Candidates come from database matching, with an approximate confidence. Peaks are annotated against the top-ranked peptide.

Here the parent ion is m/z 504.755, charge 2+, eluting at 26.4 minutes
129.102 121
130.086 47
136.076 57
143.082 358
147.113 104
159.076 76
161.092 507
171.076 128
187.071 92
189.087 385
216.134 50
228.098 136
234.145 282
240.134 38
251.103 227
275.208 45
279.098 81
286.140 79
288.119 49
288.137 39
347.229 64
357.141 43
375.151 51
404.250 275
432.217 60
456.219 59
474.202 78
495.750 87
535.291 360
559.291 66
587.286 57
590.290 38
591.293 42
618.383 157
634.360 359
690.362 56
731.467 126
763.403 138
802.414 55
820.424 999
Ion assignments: 820.424 -> y8, 161.092 -> a2, 189.087 -> b2, 535.291 -> y5, 634.360 -> y6, 234.145 -> y2, 404.250 -> y4, 763.403 -> y7, 228.098 -> b3-H2O, 171.076 -> b2-H2O, 129.102 -> y1-H2O, 147.113 -> y1, 187.071 -> internal GE, 495.750 -> prec-H2O²⁺, 286.140 -> internal GEV, 159.076 -> internal TG, 347.229 -> y3, 802.414 -> y8-H2O, 375.151 -> b4, 216.134 -> y2-H2O, 288.119 -> internal TGE, 130.086 -> y1-NH3, 357.141 -> b4-H2O, 288.137 -> internal VMG
Assignment: STGEVMGISK
Confidence: 99%
Modified residues: none | Calculated monoisotopic mass: 1007.4957 Da | Matched intensity: 75% | Species: Sulfurospirillum multivorans

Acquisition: Species in the dataset: Sulfurospirillum multivorans and Sulfurospirillum cavolei NBRC 109482. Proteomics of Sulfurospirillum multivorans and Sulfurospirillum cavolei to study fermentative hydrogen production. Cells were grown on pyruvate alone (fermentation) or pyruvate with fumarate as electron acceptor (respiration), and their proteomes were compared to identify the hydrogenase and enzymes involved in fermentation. Sample details: material: cells; extract: crude extract, short SDS gel cleanup. Proteolysis: trypsin. The measurements used Orbitrap Fusion as the mass spectrometer and HCD for fragmentation.